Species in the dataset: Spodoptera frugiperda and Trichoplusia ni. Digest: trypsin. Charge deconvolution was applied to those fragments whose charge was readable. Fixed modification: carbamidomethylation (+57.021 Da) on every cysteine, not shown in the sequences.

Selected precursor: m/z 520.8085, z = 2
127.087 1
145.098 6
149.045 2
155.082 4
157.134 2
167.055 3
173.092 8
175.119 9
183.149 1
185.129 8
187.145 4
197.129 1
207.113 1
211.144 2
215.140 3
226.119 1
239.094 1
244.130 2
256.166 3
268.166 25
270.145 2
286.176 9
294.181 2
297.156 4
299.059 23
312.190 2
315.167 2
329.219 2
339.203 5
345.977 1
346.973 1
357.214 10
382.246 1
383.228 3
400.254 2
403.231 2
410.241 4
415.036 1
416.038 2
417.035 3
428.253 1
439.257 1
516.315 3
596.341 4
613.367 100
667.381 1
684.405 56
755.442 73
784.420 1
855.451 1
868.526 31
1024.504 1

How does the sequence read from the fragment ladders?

From precursor m/z 520.8085 and charge 2+, the neutral mass comes to 1039.602 Da.

In the y series, reading runs from the C-terminus and begins at water plus a proton (19.018):
y1 175.119: +156.101 = R
y3 403.231: +228.112 = perhaps D + L/I, or E + V, or M + P (order unknown)
y4 516.315: +113.084 = L/I
y5 613.367: +97.052 = P
y6 684.405: +71.038 = A
y7 755.442: +71.037 = A
y8 868.526: +113.084 = L/I
Gap from the last y ion to MH+: 172.08 = perhaps A + T (order unknown)

We read the b series from the N-terminus, starting from a proton (1.007):
b2 173.092: +172.085 = perhaps A + T (order unknown)
b3 286.176: +113.084 = L/I
b4 357.214: +71.038 = A
b5 428.253: +71.039 = A

Putting the steps together: [172.085]LAAPL[228.112]R. This is not a full sequence. Mass does not tell L from I, so L stands for either.

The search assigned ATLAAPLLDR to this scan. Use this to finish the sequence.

AT weighs 172.085, for the gap of 172.085.
LD weighs 228.111, for the gap of 228.112.
Calculated mass 1039.603 Da; observed 1039.602 Da.

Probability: 0.99
Labelled peaks: 145.098 is a2, 155.082 is b2-H2O, 157.134 is int LA-CO, 173.092 is b2, 175.119 is y1, 183.149 is int PL-CO, 185.129 is int LA, 187.145 is int TL-CO, 197.129 is int TL-H2O, 211.144 is int PL, 215.140 is int TL, 256.166 is int LAA, 268.166 is b3-H2O, 286.176 is b3, 329.219 is a4, 339.203 is b4-H2O, 357.214 is b4, 400.254 is a5, 403.231 is y3, 410.241 is b5-H2O, 428.253 is b5, 439.257 is int PLLD, 516.315 is y4, 596.341 is y5-NH3, 613.367 is y5, 667.381 is y6-NH3, 684.405 is y6, 755.442 is y7, 868.526 is y8